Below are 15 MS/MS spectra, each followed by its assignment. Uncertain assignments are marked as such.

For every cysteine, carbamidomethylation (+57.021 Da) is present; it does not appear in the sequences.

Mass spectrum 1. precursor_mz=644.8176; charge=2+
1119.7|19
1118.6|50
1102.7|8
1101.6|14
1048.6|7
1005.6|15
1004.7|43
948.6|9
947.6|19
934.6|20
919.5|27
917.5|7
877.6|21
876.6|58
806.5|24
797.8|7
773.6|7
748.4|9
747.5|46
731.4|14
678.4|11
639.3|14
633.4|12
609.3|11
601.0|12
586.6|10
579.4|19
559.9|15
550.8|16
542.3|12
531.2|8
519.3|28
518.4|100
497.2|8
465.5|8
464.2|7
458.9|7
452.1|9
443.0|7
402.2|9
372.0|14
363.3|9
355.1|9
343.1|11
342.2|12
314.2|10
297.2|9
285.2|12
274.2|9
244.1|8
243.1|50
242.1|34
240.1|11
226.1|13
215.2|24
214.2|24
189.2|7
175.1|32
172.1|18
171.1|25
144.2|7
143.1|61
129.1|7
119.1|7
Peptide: AVNGAENDPFVR, secure
Modified residues: none
Error: -0.1 ppm
Cleavages seen: 10 of 11
Protein: Serine/threonine-protein kinase tousled-like 1 (TLK1, Q9UKI8)
Matched peaks: 143.1 (a2), 171.1 (b2), 175.1 (y1), 274.2 (y2), 285.2 (b3), 342.2 (b4), 518.4 (y4), 519.3 (y4 isotope), 542.3 (b6), 559.9 (y10^2+), 609.3 (y11^2+), 633.4 (y5), 639.3 (b7-NH3), 747.5 (y6), 748.4 (y6 isotope), 876.6 (y7), 877.6 (y7 isotope), 947.6 (y8), 948.6 (y8 isotope), 1004.7 (y9), 1005.6 (y9 isotope), 1101.6 (y10-NH3), 1102.7 (y10-NH3 isotope), 1118.6 (y10), 1119.7 (y10 isotope)

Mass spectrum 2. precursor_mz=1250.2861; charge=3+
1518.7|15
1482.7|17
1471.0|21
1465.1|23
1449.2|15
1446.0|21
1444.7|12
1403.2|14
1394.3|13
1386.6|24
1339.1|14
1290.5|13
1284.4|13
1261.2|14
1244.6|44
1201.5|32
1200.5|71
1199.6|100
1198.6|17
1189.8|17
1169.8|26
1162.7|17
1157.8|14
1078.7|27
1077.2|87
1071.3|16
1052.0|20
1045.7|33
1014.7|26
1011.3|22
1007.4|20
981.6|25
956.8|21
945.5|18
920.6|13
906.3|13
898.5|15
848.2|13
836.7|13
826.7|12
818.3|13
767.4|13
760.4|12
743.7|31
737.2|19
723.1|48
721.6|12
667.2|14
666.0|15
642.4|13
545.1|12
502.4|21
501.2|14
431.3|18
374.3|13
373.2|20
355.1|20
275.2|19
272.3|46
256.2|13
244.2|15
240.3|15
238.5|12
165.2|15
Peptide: unknown

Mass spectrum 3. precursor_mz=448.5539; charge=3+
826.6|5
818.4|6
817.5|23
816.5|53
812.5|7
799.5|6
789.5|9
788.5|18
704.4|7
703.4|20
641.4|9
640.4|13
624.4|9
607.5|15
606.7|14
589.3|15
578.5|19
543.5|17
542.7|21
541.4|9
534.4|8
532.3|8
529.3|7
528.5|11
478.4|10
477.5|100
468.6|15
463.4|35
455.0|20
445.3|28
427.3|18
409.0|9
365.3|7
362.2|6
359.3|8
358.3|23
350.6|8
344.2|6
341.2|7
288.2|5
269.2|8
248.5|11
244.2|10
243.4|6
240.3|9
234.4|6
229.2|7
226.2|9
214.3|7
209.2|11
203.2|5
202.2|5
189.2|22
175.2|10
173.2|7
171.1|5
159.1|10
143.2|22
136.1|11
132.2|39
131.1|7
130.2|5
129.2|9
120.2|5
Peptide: RSNSSGNLHMAGL, secure
Modified residues: none
Error: -1.0 ppm
Cleavages seen: 11 of 12
Protein: Serine/threonine-protein kinase tousled-like 1 (TLK1, Q9UKI8)
Specificity: one end was not made by the enzyme
Matched peaks: 129.2 (a1), 132.2 (y1), 189.2 (y2), 226.2 (b2-H2O), 244.2 (b2), 341.2 (b3-NH3), 358.3 (b3), 359.3 (b3 isotope), 409.0 (b8^2+), 427.3 (b4-H2O), 445.3 (b4), 477.5 (b9^2+), 528.5 (y5), 532.3 (b5), 542.7 (b10^2+), 578.5 (b11^2+), 589.3 (b6), 606.7 (b12^2+), 703.4 (b7), 704.4 (b7 isotope), 799.5 (b8-NH3), 812.5 (y8), 816.5 (b8), 817.5 (b8 isotope)

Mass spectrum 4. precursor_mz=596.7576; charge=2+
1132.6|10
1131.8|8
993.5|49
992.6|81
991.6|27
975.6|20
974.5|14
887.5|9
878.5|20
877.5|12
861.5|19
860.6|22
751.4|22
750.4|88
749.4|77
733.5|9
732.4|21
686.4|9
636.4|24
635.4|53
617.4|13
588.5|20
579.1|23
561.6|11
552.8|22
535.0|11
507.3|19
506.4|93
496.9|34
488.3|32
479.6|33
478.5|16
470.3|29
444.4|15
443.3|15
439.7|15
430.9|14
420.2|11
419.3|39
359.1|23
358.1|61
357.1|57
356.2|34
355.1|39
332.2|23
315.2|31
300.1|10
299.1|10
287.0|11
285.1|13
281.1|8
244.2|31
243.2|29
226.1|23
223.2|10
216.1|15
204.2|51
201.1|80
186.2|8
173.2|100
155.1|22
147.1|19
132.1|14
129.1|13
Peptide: AEN[+0.9840]QNESSQGK, uncertain; else AENQN[+0.9840]ESSQGK, outside chance; else AENQ[+0.9840]NESSQGK, outside chance
Positional isomers that this scan does not fully resolve.
Protein: Serine/threonine-protein kinase tousled-like 1 (TLK1, Q9UKI8)
Matched peaks (first sequence): 129.1 (y1-H2O), 147.1 (y1), 173.2 (a2), 186.2 (y2-H2O), 201.1 (b2), 204.2 (y2), 299.1 (b3-NH3), 315.2 (y3-NH3), 332.2 (y3), 419.3 (y4), 420.2 (y4 isotope), 496.9 (y9^2+), 506.4 (y5), 507.3 (y5 isotope), 561.6 (y10^2+), 635.4 (y6), 636.4 (y6 isotope), 749.4 (y7), 877.5 (y8), 992.6 (y9), 993.5 (y9 isotope)

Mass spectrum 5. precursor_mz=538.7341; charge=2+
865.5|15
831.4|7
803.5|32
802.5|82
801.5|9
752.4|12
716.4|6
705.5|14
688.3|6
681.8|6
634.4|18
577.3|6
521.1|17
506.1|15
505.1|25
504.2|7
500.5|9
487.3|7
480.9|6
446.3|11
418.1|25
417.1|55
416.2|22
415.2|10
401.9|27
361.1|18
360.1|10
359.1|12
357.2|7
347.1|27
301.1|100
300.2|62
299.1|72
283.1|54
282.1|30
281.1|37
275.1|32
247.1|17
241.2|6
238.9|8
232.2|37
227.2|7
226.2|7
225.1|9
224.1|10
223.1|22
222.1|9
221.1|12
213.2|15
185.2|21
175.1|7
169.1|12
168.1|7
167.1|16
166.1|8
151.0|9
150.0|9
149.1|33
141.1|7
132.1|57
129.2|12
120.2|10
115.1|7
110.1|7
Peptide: NCPAGMVN[+0.9840]GR, secure
Modified residues: deamidation on N8
Error: -0.2 ppm
Cleavages seen: 8 of 9
Protein: Calcineurin-binding protein cabin-1 (CABIN1, Q9Y6J0)
Matched peaks: 175.1 (y1), 232.2 (y2), 247.1 (a2), 275.1 (b2), 347.1 (y3), 401.9 (y8^2+), 415.2 (a4), 446.3 (y4), 577.3 (y5), 634.4 (y6), 688.3 (y7-NH3), 705.5 (y7), 802.5 (y8), 803.5 (y8 isotope)

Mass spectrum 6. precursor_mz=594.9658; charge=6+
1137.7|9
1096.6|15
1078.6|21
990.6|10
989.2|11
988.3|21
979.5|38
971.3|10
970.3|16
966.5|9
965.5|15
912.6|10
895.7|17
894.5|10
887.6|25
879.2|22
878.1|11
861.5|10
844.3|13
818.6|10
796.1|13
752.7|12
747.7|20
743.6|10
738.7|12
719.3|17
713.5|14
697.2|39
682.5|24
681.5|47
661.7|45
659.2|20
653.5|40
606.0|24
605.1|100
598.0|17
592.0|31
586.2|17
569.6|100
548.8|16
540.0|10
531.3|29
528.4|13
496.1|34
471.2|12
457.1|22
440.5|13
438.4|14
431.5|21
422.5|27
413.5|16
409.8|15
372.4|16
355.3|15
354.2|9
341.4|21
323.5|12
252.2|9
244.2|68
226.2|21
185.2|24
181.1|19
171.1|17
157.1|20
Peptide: QNSHSHSTPSSSVRPNSPSPTALAFGDHPIVQPK, secure
Modified residues: none
Error: +0.2 ppm
Cleavages seen: 13 of 33
Protein: Serine/threonine-protein kinase tousled-like 1 (TLK1, Q9UKI8)
Specificity: one end was not made by the enzyme
Matched peaks: 226.2 (b2-NH3 or y2-H2O), 244.2 (y2), 341.4 (y6^2+), 354.2 (y3-H2O), 355.3 (y3-NH3), 372.4 (y3), 409.8 (y7^2+), 440.5 (b8^2+), 471.2 (y4), 496.1 (y9^2+), 569.6 (y10^2+), 592.0 (precursor-H2O^6+), 605.1 (y11^2+), 661.7 (y12^2+), 681.5 (y6), 682.5 (y6 isotope), 697.2 (y13^2+), 747.7 (y14^2+), 818.6 (y7), 861.5 (b8-H2O), 988.3 (b19^2+), 990.6 (y9), 1137.7 (y10)

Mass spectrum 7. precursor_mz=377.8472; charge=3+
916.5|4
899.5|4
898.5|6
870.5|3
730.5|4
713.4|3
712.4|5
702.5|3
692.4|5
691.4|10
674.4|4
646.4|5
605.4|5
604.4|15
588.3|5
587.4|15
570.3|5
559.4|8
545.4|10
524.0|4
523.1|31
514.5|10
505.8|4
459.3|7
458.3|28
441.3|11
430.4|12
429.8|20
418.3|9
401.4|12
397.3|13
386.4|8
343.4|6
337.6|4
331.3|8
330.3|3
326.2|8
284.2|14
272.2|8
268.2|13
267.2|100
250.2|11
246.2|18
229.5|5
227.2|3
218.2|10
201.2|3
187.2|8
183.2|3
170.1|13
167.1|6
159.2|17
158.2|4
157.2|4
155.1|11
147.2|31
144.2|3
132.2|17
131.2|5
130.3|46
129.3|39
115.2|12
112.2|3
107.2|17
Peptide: Q[+0.9840]AEEQVEAAR, outside chance; else QAEEQ[+0.9840]VEAAR, outside chance
Positional isomers that this scan does not fully resolve.
Matched peaks (first sequence): 157.2 (y1-H2O), 158.2 (y1-NH3), 159.2 (y3^2+), 201.2 (b2), 246.2 (y2), 330.3 (b3), 545.4 (y5), 587.4 (b5), 588.3 (b5 isotope)

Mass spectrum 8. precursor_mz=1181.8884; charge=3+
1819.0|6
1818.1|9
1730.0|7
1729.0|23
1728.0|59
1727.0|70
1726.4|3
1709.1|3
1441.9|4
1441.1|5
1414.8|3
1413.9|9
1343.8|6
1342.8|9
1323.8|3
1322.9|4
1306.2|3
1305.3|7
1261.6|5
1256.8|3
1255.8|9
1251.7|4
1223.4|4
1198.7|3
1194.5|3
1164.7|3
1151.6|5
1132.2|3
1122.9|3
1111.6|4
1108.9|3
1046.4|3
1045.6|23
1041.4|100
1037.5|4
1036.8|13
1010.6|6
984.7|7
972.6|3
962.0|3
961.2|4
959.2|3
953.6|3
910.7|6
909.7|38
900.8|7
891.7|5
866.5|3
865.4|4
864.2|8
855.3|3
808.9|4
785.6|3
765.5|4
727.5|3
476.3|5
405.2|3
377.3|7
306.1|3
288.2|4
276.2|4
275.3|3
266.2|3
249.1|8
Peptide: PRGTHLCSTTPDRPPPSQASSHHHHHRCHR, uncertain
Matched peaks: 275.3 (b5^2+), 765.5 (y5), 909.7 (b8), 910.7 (b8 isotope), 1010.6 (b9), 1111.6 (b10)

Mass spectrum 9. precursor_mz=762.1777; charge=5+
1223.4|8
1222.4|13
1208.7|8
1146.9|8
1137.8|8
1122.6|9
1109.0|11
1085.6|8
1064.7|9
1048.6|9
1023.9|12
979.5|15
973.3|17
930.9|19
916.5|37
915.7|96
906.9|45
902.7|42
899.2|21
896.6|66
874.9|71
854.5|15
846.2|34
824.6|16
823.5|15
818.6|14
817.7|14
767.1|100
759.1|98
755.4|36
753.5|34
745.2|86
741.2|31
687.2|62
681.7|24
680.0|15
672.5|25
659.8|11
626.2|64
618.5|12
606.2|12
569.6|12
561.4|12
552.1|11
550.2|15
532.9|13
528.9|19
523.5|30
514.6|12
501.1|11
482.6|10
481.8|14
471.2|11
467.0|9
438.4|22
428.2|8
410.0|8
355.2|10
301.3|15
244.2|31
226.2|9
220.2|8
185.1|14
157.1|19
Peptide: PSKPGASAISHTVSTPELANMQLQGSHNYSTAHM[+15.9949]LK, outside chance; else PSKPGASAISHTVSTPELANM[+15.9949]QLQGSHNYSTAHMLK, outside chance
Positional isomers that this scan does not fully resolve.
Matched peaks (first sequence): 157.1 (a2 or b3^2+), 185.1 (b2), 410.0 (b4), 824.6 (b17^2+), 896.6 (b10), 973.3 (b20^2+), 1023.9 (y18^2+), 1208.7 (y34^3+)

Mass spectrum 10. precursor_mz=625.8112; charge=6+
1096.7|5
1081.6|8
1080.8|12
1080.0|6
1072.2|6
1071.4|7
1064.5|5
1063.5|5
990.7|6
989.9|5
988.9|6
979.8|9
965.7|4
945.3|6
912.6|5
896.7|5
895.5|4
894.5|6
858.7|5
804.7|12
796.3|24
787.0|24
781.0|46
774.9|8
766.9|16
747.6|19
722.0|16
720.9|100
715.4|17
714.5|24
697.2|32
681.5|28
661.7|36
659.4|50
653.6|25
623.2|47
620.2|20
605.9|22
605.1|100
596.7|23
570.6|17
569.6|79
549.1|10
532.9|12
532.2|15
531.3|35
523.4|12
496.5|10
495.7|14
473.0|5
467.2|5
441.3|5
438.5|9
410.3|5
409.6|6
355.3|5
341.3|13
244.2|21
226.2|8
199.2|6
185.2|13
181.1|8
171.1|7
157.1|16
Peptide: SPQNSHSHSTPSSSVRPN[+0.9840]SPSPTALAFGDHPIVQPK, outside chance; else SPQN[+0.9840]SHSHSTPSSSVRPNSPSPTALAFGDHPIVQPK, outside chance; else SPQNSHSHSTPSSSVRPNSPSPTALAFGDHPIVQPK as its M+1 isotope, outside chance
Matched peaks (first sequence): 157.1 (a2 or b3^2+), 185.2 (b2), 226.2 (y2-H2O), 244.2 (y2), 341.3 (y6^2+), 438.5 (b8^2+), 467.2 (y8^2+), 495.7 (y9^2+), 569.6 (y10^2+), 605.1 (y11^2+), 659.4 (b19^3+), 661.7 (y12^2+), 681.5 (y6), 697.2 (y13^2+), 720.9 (b21^3+), 796.3 (y15^2+), 896.7 (y26^3+), 990.7 (y9), 1063.5 (b10), 1080.8 (b21^2+)

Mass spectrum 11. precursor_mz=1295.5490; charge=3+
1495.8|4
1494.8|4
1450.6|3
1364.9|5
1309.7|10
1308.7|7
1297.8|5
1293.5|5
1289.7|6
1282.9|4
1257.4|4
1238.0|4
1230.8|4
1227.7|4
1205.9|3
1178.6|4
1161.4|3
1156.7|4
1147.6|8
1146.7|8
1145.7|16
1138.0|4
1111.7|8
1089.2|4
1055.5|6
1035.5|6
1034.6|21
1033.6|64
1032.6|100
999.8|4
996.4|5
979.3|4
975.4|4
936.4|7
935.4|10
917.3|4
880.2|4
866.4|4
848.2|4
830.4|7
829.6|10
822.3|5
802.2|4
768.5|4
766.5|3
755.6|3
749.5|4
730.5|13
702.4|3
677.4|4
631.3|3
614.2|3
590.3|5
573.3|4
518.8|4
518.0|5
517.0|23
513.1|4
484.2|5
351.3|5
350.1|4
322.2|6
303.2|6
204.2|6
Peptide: IMDDDS[+79.9663]YGVDGM[+15.9949]DLTSQGAGTYWYLPPECFVVGK as its M+2 isotope, favoured; else IM[+15.9949]DDDS[+79.9663]YGVDGMDLTSQGAGTYWYLPPECFVVGK as its M+2 isotope, outside chance
Positional isomers that this scan does not fully resolve.
Matched peaks (first sequence): 204.2 (y2), 303.2 (y3), 517.0 (y9^2+), 590.3 (b5), 822.3 (b7-H3PO4), 829.6 (y13^2+), 880.2 (y14^2+), 935.4 (y8), 936.4 (y8 isotope), 1032.6 (y9), 1033.6 (y9 isotope), 1145.7 (y10), 1146.7 (y10 isotope), 1308.7 (y11), 1494.8 (y12), 1495.8 (y12 isotope)

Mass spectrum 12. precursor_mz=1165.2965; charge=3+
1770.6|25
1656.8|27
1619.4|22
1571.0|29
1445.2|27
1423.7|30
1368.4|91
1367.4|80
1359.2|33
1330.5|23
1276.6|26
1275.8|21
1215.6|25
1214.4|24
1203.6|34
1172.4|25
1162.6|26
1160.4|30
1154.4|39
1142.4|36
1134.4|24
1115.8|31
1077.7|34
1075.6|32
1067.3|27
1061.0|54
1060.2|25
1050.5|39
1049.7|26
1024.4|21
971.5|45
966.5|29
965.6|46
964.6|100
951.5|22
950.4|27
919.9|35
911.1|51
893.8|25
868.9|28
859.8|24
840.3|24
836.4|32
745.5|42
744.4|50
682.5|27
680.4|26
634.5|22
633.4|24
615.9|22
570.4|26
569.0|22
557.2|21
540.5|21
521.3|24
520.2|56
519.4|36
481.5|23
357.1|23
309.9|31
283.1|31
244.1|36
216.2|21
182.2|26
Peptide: YLNEIKPPIIHYDLKPGNILLVDGTACGEIK, favoured
Matched peaks: 520.2 (b4), 521.3 (b4 isotope), 633.4 (b5), 744.4 (b6-NH3), 840.3 (b7-H2O), 919.9 (b15^2+), 950.4 (y9), 1049.7 (y10), 1162.6 (y11), 1275.8 (y12), 1330.5 (b23^2+), 1359.2 (b24^2+), 1367.4 (y25^2+), 1445.2 (b26^2+), 1656.8 (y16)

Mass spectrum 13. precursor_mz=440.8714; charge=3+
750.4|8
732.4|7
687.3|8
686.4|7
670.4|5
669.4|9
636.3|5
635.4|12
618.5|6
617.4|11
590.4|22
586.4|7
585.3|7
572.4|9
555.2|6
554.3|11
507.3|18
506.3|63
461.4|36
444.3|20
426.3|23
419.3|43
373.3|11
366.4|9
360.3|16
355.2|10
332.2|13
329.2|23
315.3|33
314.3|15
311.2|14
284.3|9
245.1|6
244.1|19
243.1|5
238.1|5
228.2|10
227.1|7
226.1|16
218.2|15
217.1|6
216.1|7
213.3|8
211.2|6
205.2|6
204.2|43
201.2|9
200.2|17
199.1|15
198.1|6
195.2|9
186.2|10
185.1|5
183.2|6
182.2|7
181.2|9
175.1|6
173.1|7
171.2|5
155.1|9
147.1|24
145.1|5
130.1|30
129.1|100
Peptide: KAEN[+0.9840]QNESSQGK, probable; else KAENQN[+0.9840]ESSQGK, outside chance; else KAENQ[+0.9840]NESSQGK, outside chance
Positional isomers that this scan does not fully resolve.
Modified residues: deamidation on N4
Error: -2.2 ppm
Cleavages seen: 10 of 11
Protein: Serine/threonine-protein kinase tousled-like 1 (TLK1, Q9UKI8)
Matched peaks (first sequence): 129.1 (y1-H2O), 147.1 (y1), 186.2 (y2-H2O), 200.2 (b2), 204.2 (y2), 311.2 (b3-H2O), 315.3 (y3-NH3), 329.2 (b3), 332.2 (y3), 419.3 (y4), 426.3 (b4-H2O), 444.3 (b4), 506.3 (y5), 507.3 (y5 isotope), 554.3 (b5-H2O), 572.4 (b5), 617.4 (y6-H2O), 635.4 (y6), 636.3 (y6 isotope), 686.4 (b6)

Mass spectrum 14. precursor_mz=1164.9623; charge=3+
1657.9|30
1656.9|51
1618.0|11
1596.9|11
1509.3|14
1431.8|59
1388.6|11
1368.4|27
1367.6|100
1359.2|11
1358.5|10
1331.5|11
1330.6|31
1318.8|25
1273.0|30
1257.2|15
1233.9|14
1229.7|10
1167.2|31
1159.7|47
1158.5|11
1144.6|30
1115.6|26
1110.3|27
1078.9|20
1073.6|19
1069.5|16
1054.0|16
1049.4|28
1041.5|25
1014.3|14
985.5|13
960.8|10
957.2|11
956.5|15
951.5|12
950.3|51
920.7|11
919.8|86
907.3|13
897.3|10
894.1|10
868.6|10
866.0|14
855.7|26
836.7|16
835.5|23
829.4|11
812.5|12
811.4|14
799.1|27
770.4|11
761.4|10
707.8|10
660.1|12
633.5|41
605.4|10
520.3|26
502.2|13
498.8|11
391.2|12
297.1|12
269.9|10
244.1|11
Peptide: YLNEIKPPIIHYDLKPGNILLVNGTACGEIK, uncertain
Matched peaks: 391.2 (b3), 502.2 (b4-H2O), 520.3 (b4), 605.4 (a5), 633.5 (b5), 660.1 (b11^2+), 761.4 (b6 or y7-NH3), 799.1 (b13^2+), 835.5 (y8), 855.7 (b14^2+), 919.8 (b15^2+), 1054.0 (b18^2+), 1110.3 (b19^2+), 1273.0 (b22^2+), 1318.8 (b11), 1358.5 (b24^2+), 1596.9 (b13)

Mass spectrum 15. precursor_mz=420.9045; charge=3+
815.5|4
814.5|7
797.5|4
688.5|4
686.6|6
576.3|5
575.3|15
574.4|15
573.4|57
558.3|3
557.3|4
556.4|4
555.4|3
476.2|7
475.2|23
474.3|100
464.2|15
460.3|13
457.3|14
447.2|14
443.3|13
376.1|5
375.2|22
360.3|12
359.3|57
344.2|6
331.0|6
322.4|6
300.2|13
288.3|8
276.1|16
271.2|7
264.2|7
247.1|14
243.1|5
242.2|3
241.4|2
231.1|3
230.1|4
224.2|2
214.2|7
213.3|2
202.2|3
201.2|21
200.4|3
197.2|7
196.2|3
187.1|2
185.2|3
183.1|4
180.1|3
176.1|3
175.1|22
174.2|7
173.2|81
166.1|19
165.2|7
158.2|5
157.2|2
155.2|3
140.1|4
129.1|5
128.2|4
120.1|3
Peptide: SIVM[+15.9949]QIVN[+0.9840]ALR, secure
Modified residues: oxidation on M4 and deamidation on N8
Error: +0.7 ppm
Cleavages seen: 9 of 10
Protein: Serine/threonine-protein kinase tousled-like 1 (TLK1, Q9UKI8)
Matched peaks: 173.2 (a2), 175.1 (y1), 201.2 (b2), 271.2 (y2-NH3), 288.3 (y2), 300.2 (b3), 359.3 (y3), 360.3 (y3 isotope), 447.2 (b4), 457.3 (y4-NH3), 474.3 (y4), 475.2 (y4 isotope), 557.3 (b5-H2O), 573.4 (y5), 574.4 (y5 isotope), 575.3 (b5), 576.3 (b5 isotope), 686.6 (y6), 688.5 (b6), 814.5 (y7), 815.5 (y7 isotope)

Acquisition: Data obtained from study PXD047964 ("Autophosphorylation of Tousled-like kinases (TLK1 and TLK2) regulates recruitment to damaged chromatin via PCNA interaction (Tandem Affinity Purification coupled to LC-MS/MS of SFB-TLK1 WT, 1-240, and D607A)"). Organism: Homo sapiens. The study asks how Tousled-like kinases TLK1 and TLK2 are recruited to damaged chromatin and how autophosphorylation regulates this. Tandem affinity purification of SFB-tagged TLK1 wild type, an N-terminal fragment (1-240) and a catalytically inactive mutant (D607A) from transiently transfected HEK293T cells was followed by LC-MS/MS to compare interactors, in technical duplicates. Digestion was done with trypsin. Spectra from Orbitrap Fusion Lumos. Fragment tolerance: 0.5 m/z.